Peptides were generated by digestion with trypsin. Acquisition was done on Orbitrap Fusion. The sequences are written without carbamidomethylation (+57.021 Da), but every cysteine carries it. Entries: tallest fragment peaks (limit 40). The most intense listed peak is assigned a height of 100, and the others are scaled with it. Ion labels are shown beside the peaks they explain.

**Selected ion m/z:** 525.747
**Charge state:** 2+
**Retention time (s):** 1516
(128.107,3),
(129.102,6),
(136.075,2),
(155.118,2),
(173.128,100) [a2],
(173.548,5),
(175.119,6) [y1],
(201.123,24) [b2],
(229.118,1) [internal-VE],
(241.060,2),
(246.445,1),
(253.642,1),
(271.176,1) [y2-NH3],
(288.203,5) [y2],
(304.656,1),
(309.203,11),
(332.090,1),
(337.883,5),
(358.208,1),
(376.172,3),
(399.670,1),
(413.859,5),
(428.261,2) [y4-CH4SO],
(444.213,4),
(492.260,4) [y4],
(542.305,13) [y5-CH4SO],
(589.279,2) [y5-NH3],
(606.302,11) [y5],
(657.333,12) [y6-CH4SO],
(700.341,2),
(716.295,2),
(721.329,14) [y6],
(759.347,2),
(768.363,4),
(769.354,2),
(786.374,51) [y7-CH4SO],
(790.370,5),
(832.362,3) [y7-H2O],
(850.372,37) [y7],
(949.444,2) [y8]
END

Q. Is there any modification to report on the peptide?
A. Yes. To be listed: oxidation on M7.

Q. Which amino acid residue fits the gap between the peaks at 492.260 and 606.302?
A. A difference of 114.042 is observed; it matches asparagine (N), residue mass 114.043.

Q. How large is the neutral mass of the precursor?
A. Subtract 1.00728 from the m/z and multiply the result by 2: 1049.479 Da.

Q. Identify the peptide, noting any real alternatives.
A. {"TVEDNGM[Oxidation]LR": "99%"}

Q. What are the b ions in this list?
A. b2.

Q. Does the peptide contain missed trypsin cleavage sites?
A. Zero.

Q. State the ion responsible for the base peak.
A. The peak at m/z 173.128 belongs to a2, i.e. the first 2 residues (TV), charge 1+, minus CO.